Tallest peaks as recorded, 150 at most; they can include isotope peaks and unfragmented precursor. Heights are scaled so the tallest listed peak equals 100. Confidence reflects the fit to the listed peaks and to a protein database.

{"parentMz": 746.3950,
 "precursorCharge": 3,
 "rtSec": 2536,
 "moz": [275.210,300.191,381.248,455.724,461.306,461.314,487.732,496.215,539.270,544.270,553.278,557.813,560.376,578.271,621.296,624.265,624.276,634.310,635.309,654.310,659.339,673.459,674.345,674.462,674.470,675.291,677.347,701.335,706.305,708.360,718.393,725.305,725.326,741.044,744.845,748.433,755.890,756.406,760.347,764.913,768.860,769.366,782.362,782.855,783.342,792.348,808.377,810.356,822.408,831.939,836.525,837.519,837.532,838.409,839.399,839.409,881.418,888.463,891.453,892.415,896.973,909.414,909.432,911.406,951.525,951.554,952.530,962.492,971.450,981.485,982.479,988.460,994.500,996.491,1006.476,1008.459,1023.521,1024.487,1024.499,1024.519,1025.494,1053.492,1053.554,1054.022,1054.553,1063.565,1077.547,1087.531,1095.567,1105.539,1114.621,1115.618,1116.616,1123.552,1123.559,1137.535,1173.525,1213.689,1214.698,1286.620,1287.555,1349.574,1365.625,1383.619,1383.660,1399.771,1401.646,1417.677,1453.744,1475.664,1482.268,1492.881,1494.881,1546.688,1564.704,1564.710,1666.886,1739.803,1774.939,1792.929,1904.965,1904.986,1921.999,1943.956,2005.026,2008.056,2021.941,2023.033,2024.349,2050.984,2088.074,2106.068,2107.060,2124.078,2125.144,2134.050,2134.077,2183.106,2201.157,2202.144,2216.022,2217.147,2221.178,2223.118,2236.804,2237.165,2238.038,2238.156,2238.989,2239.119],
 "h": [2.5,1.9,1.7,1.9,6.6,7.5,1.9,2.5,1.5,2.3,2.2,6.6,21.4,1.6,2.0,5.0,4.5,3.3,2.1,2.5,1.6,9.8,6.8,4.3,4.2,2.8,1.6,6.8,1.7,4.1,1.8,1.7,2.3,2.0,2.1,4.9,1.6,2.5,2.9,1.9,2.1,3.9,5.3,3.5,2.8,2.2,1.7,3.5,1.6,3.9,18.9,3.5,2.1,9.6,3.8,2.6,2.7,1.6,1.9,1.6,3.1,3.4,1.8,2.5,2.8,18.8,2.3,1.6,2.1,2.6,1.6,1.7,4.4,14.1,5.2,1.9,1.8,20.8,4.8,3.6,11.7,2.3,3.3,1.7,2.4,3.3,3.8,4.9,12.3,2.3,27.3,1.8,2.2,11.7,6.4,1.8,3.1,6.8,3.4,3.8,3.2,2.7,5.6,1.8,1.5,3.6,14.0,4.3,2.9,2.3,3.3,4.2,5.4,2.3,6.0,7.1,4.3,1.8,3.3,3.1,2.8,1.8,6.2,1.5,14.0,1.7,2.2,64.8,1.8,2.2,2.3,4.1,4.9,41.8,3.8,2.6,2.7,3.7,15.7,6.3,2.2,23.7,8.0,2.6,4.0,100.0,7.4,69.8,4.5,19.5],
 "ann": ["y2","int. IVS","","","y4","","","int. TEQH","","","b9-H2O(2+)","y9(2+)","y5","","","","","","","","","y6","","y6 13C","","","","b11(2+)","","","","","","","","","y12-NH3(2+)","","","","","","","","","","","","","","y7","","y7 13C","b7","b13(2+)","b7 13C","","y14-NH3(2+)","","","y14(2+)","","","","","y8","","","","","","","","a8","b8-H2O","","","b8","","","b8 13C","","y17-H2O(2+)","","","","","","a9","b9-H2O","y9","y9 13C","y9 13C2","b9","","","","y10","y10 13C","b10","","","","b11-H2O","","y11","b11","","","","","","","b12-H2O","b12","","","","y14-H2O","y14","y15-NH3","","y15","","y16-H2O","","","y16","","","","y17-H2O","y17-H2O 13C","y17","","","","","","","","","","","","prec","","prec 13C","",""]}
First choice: LTTEQHQWVYDYIVSVKK 99%
Protein's organism: Chryseobacterium nematophagum
Observed mass: 2236.163 Da
Order not shown by the fragments: Q5-Q7, S15-V16

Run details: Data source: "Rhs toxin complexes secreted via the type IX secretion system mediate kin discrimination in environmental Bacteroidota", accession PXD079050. The sample was sourced from Chryseobacterium nematophagum. Recorded for this sample: material: culture supernatant (secreted proteins); time: overnight culture; extract: TCA precipitation. Digestion was done with trypsin. The mass spectrometer was timsTOF HT.